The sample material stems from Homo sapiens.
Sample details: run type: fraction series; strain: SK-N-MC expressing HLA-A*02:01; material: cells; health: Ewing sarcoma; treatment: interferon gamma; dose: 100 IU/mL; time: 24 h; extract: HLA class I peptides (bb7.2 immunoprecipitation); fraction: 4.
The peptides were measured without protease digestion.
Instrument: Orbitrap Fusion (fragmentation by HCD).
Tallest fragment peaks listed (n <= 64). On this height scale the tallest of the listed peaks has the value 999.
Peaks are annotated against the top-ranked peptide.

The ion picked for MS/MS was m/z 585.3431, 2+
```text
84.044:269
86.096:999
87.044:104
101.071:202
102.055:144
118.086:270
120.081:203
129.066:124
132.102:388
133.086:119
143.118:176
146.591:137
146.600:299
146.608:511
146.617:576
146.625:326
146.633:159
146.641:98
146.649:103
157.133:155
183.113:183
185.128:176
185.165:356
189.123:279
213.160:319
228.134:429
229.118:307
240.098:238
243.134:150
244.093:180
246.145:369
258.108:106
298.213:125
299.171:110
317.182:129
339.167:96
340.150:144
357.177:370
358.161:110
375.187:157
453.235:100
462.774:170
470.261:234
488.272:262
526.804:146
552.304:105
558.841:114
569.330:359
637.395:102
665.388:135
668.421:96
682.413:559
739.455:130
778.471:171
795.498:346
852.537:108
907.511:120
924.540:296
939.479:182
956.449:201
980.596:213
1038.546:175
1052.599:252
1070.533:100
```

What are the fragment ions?
y1	118.086
y2	246.145
y3	375.187
y4	488.272
b2	213.160
b5	569.330
b6	682.413
b7	795.498
b8	924.540
b9	1052.599
y2-H2O	228.134
y2-NH3	229.118
y3-H2O	357.177
y3-NH3	358.161
y4-H2O	470.261
b5-NH3	552.304
b6-NH3	665.388
b7-NH3	778.471
b8-NH3	907.511
a2	185.165
int EQ-H2O	240.098
int EI	243.134
int NE	244.093
int EQ	258.108
immonium E-H2O	84.044
immonium L/I	86.096
immonium Q	101.071
immonium E	102.055

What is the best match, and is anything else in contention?
1. VLLNEILEQV [very high, 99%]

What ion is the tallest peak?
The peak at m/z 86.096 comes from immonium L/I, that is, the immonium ion of leucine or isoleucine.